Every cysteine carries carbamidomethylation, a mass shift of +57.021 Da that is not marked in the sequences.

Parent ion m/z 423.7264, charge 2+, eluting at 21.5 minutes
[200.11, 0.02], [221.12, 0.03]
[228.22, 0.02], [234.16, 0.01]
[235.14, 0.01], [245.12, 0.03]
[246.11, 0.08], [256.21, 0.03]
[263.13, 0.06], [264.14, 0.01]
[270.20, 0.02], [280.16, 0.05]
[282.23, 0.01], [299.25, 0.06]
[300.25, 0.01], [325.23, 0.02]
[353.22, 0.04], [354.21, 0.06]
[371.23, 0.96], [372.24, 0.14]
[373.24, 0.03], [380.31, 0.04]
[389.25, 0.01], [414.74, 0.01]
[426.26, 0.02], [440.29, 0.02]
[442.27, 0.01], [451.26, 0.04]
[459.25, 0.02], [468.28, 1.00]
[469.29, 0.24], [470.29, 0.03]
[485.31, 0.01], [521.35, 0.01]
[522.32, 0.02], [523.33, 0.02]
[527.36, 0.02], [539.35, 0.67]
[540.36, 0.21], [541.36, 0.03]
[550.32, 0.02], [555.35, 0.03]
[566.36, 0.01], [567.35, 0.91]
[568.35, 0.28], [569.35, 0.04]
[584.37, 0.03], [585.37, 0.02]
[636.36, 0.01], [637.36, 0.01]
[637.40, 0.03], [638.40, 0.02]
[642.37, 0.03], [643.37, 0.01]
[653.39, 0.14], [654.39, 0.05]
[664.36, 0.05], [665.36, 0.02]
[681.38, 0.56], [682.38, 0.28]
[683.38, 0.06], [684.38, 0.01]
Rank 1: RVDPVNF, probability 0.99
Modifications: none
Elemental formula: C38H59N11O11
Theoretical neutral mass: 845.4396 Da
Precursor error: -1.5 ppm
Matched intensity: 73%
Backbone bonds with an ion: 5 of 6
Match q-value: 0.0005
Residues whose order the peaks leave open: R1-V2
Interpreted peaks: 228.22 [a2] | 256.21 [b2] | 263.13 [y2-NH3] | 280.16 [y2] | 353.22 [b3-H2O] | 354.21 [b3-NH3] | 371.23 [b3] | 372.24 [b3 M+1] | 451.26 [b4-NH3] | 459.25 [y4-NH3] | 468.28 [b4] | 469.29 [b4 M+1] | 567.35 [b5] | 568.35 [b5 M+1] | 653.39 [a6] | 664.36 [b6-NH3] | 665.36 [b6-NH3 M+1] | 681.38 [b6] | 682.38 [b6 M+1]

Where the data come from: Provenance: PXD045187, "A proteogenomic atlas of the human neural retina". The biological source of the sample is Homo sapiens. Proteogenomic atlas of the healthy human neural retina, combining long-read RNA sequencing, whole-genome sequencing and shotgun proteomics to find novel transcript and protein isoforms. Neural retina from three donors without visual impairment was digested with several proteases to maximise coverage and searched against a custom database of predicted novel open reading frames. Sample details: material: neural retina; clinical group: healthy (no visual impairment). Digested with chymotrypsin. The measurements were made on timsTOF Pro 2. Fragment tolerance: 0.5 m/z.